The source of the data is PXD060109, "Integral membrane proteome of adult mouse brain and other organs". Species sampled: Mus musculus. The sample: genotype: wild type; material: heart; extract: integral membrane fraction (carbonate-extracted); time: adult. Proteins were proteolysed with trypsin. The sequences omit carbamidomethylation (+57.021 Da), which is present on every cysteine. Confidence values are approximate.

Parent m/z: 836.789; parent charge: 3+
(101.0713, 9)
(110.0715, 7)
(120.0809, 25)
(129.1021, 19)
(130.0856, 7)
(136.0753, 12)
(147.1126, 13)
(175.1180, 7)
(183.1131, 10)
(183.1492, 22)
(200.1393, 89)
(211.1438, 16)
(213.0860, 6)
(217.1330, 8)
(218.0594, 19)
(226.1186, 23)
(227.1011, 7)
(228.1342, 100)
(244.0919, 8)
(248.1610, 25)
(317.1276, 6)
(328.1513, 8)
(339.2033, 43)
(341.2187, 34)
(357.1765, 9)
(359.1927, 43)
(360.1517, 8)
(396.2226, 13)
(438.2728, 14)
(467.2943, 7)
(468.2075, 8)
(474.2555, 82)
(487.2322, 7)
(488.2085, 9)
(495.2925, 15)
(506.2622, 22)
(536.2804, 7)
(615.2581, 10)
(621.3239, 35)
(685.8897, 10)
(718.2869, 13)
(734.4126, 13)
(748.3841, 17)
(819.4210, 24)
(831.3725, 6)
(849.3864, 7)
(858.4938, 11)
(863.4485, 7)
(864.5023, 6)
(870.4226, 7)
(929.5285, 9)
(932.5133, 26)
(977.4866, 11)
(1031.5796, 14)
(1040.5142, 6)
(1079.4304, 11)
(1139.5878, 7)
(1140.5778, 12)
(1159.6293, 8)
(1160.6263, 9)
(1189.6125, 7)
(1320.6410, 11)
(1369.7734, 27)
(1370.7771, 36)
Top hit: GCVGLSAPQLGVPLQVLALEFPDK (confidence 99%)
Theoretical neutral mass: 2507.3458 Da
Protein: Peptide deformylase, mitochondrial (Pdf, S4R2K0)
Protein positions: 95-118
Species: Mus musculus
Precursor neutral mass: 2507.345 Da
Peak assignments:
mz,ion
101.0713,immonium Q
120.0809,immonium F
129.1021,y1-H2O
130.0856,y1-NH3
147.1126,y1
218.0594,b2
317.1276,b3
339.2033,internal PQL
359.1927,y3
396.2226,internal PQLG
487.2322,b5
495.2925,internal PQLGV
506.2622,y4
748.3841,y6
819.4210,y7
870.4226,b9
932.5133,y8
1031.5796,y9
1040.5142,b11
1139.5878,b12
1159.6293,y10
1160.6263,y10+i
1369.7734,y12
1370.7771,y12+i
Likely co-fragmented peptide: NIIPFDQM[Oxidation]TIDDLNEIFPETK [z=3] - b2 228.1342, y2 248.1610, b3 341.2187, b4 438.2728, y4 474.2555, y5 621.3239, y6 734.4126, y7 863.4485